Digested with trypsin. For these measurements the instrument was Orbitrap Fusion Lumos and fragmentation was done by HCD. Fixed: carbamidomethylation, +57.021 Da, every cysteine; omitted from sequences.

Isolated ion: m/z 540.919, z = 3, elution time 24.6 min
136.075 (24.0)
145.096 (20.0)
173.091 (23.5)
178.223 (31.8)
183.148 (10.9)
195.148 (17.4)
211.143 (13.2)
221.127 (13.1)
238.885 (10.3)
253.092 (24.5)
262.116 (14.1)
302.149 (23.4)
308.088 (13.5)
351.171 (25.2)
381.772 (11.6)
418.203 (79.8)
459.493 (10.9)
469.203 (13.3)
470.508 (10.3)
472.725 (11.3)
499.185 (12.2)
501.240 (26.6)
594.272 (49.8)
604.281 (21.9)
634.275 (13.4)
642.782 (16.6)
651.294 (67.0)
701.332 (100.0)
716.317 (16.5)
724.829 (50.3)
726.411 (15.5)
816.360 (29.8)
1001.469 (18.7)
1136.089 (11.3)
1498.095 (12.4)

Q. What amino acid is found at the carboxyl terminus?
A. Arginine (R)

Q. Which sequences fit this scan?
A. ATFNGEGKDPWGGER
How sure: 99%
Runners-up: n/a

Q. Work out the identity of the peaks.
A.
- 701.332: y6
- 418.203: y4
- 651.294: y12^2
- 724.829: y13^2
- 594.272: y11^2
- 816.360: y7
- 501.240: y9^2
- 351.171: y6^2
- 173.091: b2
- 302.149: b3-H2O
- 604.281: y5
- 145.096: a2
- 1001.469: y9
- 642.782: y12-NH3^2
- 716.317: y13-NH3^2
- 262.116: int. FN

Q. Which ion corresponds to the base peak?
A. mz=701.332; ion=y6; description=the last 6 residues (PWGGER), charge 1+